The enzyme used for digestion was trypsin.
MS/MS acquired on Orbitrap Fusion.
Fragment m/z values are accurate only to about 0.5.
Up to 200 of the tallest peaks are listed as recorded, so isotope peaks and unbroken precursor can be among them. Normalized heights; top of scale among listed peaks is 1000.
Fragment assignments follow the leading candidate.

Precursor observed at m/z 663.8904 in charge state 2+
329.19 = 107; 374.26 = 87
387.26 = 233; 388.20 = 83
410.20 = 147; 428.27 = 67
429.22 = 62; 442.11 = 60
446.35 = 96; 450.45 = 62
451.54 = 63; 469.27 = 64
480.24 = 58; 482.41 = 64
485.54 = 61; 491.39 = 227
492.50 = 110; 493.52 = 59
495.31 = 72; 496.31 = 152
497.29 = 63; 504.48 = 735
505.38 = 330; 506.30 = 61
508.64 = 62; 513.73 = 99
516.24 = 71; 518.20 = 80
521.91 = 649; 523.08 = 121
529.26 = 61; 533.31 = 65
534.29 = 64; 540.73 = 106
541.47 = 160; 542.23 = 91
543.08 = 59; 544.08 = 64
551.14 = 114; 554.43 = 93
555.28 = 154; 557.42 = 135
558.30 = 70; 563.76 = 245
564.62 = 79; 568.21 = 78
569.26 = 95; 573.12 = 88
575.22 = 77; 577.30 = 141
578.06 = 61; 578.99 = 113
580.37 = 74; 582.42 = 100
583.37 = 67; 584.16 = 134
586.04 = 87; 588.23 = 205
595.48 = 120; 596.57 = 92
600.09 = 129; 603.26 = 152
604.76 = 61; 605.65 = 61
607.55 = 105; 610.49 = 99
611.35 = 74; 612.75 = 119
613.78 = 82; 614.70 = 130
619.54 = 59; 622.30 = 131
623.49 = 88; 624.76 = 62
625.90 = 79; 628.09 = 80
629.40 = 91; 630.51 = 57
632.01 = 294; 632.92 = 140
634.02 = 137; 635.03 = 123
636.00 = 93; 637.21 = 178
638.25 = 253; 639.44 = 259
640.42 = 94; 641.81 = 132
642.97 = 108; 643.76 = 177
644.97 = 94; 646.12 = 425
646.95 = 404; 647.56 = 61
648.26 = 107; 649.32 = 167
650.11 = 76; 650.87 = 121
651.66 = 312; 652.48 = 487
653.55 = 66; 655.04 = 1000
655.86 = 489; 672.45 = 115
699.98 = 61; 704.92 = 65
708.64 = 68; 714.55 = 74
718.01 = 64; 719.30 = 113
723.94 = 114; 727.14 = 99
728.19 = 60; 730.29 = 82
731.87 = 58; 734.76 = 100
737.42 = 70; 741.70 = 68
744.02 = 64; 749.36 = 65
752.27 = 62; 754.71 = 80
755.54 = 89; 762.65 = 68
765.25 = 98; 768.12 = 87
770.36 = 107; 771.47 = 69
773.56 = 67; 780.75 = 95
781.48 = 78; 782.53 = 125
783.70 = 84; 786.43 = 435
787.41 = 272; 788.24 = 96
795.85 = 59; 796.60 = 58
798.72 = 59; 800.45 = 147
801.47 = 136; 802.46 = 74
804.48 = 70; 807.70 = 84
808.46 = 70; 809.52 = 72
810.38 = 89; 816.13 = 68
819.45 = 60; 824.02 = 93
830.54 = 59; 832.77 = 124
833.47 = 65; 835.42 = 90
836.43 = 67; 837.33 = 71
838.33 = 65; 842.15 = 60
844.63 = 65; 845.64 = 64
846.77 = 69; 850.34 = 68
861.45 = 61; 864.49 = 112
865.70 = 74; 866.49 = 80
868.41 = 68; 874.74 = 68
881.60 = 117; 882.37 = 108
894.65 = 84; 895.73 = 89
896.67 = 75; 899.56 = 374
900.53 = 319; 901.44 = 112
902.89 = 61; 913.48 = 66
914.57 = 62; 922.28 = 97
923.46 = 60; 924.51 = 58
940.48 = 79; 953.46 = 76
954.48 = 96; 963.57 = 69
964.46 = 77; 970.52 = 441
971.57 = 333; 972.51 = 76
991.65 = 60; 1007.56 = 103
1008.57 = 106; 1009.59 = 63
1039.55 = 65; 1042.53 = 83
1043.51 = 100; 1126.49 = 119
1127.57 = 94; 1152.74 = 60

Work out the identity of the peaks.
a4+ 329.19, y3+ 387.26, y3+ isotope 388.20, b5-H2O+ 410.20, b5+ 428.27, y5+ 557.42, parent-H2O++ 655.04, y6+ 672.45, b8+ 770.36, b8+ isotope 771.47, y7+ 786.43, y7+ isotope 787.41, b9-NH3+ 810.38, y8+ 899.56, b10+ 940.48, y9+ 970.52, y9+ isotope 971.57, b11+ 1039.55

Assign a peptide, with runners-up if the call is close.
{"VGSIAINDGIVLR": "near certain, 99%"}

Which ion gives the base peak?
The peak at m/z 655.04 is parent-H2O++: the whole peptide after loss of water.

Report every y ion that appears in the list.
y3, y5, y6, y7, y8 and y9.

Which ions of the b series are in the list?
b5, b8, b10 and b11.

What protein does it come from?
Farnesyl pyrophosphate synthase (KP509_05G037300, A0A8T2UKZ0), residues 114 to 126.